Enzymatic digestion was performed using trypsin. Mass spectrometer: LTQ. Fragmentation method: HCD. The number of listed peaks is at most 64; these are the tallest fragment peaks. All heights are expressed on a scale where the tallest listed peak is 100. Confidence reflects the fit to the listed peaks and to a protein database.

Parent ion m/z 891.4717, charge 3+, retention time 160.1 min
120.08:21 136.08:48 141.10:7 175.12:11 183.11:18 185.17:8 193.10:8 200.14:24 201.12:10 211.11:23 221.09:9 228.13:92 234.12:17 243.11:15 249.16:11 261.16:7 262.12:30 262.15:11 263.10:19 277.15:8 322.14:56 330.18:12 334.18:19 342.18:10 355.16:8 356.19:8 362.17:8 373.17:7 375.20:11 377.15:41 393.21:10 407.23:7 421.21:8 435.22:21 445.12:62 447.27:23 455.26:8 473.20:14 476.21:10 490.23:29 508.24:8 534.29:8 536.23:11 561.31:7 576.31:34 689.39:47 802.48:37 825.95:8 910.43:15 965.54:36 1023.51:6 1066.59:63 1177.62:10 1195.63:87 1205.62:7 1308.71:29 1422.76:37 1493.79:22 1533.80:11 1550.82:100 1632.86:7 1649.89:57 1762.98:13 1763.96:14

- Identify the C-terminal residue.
  Arginine (R).

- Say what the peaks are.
  - y1+ +R, 175.12
- y2+ +S, 262.15
- y3+ +K[+57.0215], 447.27
- y4+ +E, 576.31
- y5+ +L, 689.39
- y6+ +L, 802.48
- y7+ +Y, 965.54
- y8+ +T, 1066.59
- y9+ +E, 1195.63
- y10+ +I, 1308.71
- y11+ +N, 1422.76
- y12+ +A, 1493.79
- y13+ +G, 1550.82
- y14+ +V, 1649.89
- y15+ +I, 1762.98
- b2+ +IN, 228.13
- b3+ +F, 375.20
- b4+ +D, 490.23
- b8+, 910.43
- b9+ +I, 1023.51
- y9-H2O+, 1177.62
- y13-NH3+, 1533.80
- y14-NH3+, 1632.86
- b2-NH3+, 211.11
- b4-NH3+, 473.20
- a2+, 200.14
- int VT-H2O, 183.11
- int GY-CO, 193.10
- int VT, 201.12
- int GY, 221.09
- int NF-CO, 234.12
- int GAN, 243.11
- int YI-CO, 249.16
- int NF, 262.12
- int FD, 263.10
- int YI, 277.15
- int TGY, 322.14
- int GYI, 334.18
- int VGAN, 342.18
- int GANI, 356.19
- int FDV, 362.17
- int DVTG, 373.17
- int NFD, 377.15
- int VTGY, 421.21
- int TGYI, 435.22
- F immonium, 120.08
- Y immonium, 136.08

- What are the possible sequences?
  INFDVTGYIVGANIETYLLEK[+57.0215]SR - 0.90